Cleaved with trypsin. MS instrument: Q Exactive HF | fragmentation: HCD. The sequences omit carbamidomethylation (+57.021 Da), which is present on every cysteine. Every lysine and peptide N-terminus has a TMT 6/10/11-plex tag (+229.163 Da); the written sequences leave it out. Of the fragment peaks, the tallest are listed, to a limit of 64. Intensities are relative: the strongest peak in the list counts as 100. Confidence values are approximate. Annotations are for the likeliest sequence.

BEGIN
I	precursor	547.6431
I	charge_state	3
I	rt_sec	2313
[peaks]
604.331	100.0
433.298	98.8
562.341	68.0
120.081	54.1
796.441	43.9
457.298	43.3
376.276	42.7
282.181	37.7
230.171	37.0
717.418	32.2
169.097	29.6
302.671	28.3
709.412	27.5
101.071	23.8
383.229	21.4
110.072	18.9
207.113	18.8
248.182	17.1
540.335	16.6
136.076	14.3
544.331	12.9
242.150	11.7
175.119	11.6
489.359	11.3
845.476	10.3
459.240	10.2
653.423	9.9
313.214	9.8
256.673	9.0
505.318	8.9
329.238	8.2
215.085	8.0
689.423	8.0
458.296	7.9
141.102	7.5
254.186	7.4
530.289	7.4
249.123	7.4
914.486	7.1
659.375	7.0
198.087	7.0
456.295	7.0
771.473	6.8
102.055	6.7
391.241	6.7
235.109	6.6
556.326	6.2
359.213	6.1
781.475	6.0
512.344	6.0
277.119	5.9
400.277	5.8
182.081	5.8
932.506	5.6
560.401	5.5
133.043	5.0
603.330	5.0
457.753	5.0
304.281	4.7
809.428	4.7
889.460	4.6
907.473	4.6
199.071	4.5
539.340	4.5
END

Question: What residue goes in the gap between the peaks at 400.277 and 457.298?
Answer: Difference 57.021, in line with glycine (G) (residue mass 57.021).

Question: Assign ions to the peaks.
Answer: y1 376.276 | y2 433.298 | y3 562.341 | y4 709.412 | y5 796.441 | b1 329.238 | b2 400.277 | b3 457.298 | b4 604.331 | b5 717.418 | b6 845.476 | b7 932.506 | y3-H2O 544.331 | y6-NH3 907.473 | b4-CH4SO 540.335 | b5-CH4SO 653.423 | b6-CH4SO 781.475 | a5 689.423 | internal-SF-CO 207.113 | internal-SF 235.109 | internal-LQ 242.150 | internal-FE-CO 249.123 | internal-FE 277.119 | immonium Q 101.071 | immonium E 102.055 | immonium F 120.081 | intact tag 230.171

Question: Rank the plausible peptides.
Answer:
#1 VAGM[Oxidation]LQSFEGK	very strong